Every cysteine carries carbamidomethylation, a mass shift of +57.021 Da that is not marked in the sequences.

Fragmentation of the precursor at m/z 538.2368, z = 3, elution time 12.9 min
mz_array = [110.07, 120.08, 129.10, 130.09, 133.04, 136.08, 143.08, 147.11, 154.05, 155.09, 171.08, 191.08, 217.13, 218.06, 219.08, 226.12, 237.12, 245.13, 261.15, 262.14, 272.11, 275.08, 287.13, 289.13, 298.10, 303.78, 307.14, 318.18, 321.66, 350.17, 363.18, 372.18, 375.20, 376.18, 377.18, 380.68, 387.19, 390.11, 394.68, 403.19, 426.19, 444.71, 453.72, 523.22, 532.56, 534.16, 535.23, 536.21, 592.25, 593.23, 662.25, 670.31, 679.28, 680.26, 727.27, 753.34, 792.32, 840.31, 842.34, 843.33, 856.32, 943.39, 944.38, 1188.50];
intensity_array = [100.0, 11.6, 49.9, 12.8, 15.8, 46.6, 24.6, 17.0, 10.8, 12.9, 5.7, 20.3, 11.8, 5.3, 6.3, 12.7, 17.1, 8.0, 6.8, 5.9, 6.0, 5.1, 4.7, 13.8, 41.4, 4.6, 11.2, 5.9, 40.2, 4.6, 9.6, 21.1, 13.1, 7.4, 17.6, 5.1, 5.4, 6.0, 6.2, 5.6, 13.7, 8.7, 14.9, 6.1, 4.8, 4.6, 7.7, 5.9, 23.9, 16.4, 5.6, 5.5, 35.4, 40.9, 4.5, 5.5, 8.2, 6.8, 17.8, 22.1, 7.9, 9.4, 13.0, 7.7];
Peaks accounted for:
y1: 147.11
y2: 261.15
y3: 318.18
y4: 375.20
y5: 535.23
y6: 592.25
y7: 679.28
y8: 842.34
y9: 943.39
b2: 298.10
b3: 426.19
b5: 670.31
y1-H2O: 129.10
y1-NH3: 130.09
y7-NH3: 662.25
b6-H2O: 753.34
b6-H2O²⁺: 377.18
precursor-NH3³⁺: 532.56
internal PF-CO: 217.13
internal GC: 218.06
internal PF: 245.13
internal GCG: 275.08
internal CK: 289.13
imm(H): 110.07
imm(F): 120.08
imm(C(cam)): 133.04
imm(Y): 136.08
Candidate sequences:
#1 HCKPFTYSGCGGNK | high
Modified residues: only the fixed ones | Chemical formula: C68H101N21O21S2 | Error: -2.3 ppm | Bond coverage: 11 of 13 | Source protein: KappaPI-actitoxin-Avd3e-like (LOC116295041, A0A6P8HTQ4) | Residues the ladder does not order: H1-C2, P4-F5

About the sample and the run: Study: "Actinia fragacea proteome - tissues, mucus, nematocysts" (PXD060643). The sample was obtained from Actinia fragacea. The protease used was trypsin. The instrument was Q Exactive HF, and the fragmentation method was HCD.